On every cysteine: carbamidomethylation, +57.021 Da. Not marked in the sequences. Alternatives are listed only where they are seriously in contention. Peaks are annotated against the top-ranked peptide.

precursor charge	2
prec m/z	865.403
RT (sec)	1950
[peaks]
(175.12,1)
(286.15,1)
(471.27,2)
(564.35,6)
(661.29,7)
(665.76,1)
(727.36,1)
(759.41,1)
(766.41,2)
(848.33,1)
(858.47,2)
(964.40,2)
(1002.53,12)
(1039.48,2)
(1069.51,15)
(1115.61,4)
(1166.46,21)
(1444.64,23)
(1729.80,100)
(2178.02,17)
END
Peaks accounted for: 1729.80 is parent, 1444.64 is y12, 1166.46 is b10, 1069.51 is y9, 661.29 is b5, 564.35 is y4, 766.41 is y6, 964.40 is b8, 286.15 is b2, 175.12 is y1
Best hit: [Formyl]-TRPYDSSESDYLIR
Confidence: 0.35

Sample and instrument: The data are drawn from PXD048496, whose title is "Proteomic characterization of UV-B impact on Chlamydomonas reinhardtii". Taxonomy: Chlamydomonas reinhardtii. The sample: material: cells, membrane-enriched pellet; treatment: UV-B; time: 16 h; medium: High Salt Medium. Digestion enzyme: trypsin. Instrument for these spectra: Q Exactive HF.